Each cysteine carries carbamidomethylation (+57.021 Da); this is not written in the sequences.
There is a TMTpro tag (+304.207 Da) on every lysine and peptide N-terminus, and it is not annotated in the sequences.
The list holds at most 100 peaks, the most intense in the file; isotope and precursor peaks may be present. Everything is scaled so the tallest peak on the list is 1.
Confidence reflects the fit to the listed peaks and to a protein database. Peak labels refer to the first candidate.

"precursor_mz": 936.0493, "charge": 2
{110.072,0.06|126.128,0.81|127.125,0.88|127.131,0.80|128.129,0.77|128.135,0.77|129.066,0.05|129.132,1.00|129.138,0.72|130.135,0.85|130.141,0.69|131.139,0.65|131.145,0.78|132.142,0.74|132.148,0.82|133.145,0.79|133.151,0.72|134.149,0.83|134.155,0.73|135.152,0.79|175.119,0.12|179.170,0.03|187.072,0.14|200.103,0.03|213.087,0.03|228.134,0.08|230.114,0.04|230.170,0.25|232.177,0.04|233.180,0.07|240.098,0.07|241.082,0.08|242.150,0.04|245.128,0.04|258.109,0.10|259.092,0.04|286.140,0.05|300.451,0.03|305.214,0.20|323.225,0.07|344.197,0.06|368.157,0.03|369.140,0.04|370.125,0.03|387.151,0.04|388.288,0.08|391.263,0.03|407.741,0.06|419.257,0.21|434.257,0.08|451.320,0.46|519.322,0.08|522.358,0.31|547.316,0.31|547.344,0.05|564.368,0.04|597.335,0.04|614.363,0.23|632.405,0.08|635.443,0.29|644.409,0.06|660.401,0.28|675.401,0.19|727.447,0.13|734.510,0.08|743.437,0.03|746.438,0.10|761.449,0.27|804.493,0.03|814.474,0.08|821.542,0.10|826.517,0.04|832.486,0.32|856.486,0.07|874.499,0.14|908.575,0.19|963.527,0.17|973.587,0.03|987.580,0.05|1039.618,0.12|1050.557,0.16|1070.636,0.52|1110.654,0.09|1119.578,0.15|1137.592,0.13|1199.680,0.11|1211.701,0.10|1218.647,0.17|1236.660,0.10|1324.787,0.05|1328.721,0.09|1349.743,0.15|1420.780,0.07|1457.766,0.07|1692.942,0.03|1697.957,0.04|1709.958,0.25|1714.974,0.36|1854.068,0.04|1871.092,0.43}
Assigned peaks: y1 +K 451.320; y2 +A 522.358; y3 +L 635.443; y4 +V 734.510; y5 +S 821.542; y6 +S 908.575; y7 +M 1039.618; y8 +A 1110.654; y9 +T 1211.701; y10 +L 1324.787; b1 +N 419.257; b2 +Q 547.316; b3 +L 660.401; b4 +T 761.449; b5 +A 832.486; b6 +M 963.527; b7 +S 1050.557; b8 +S 1137.592; b9 +V 1236.660; b10 +L 1349.743; b11 +A 1420.780; b4-H2O 743.437; b5-H2O 814.474; b8-H2O 1119.578; b9-H2O 1218.647; a1 391.263; a2 519.322; a3 632.405; a5 804.493; prec 1871.092; int QL 242.150; cleaved tag 305.214; reporter ion 126.128; reporter ion 127.125; reporter ion 127.131; reporter ion 128.129; reporter ion 128.135; reporter ion 129.132; reporter ion 129.138; reporter ion 130.135; reporter ion 130.141; reporter ion 131.139; reporter ion 131.145; reporter ion 132.142; reporter ion 132.148; reporter ion 133.145; reporter ion 133.151; reporter ion 134.149; reporter ion 134.155; reporter ion 135.152
Likeliest peptide: NQLTAMSSVLAK
Est. probability: 0.99
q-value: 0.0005; Observed mass: 1870.084 Da

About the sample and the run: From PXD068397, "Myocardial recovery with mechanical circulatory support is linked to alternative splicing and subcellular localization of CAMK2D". Sample from Homo sapiens. The study seeks molecular signatures of myocardial recovery (reverse remodeling) after left ventricular assist device support in heart failure. Paired pre- and post-LVAD myocardial samples from responders and non-responders, plus non-failing control hearts, were profiled by RNA-seq and TMT proteomics and phosphoproteomics, with follow-up in rodent cardiomyocytes and engineered heart tissues. The protease used was trypsin. The data come from Q Exactive HF-X. These are deconvoluted peaks, so an ion of higher charge, the precursor included, can appear at its 1+ m/z.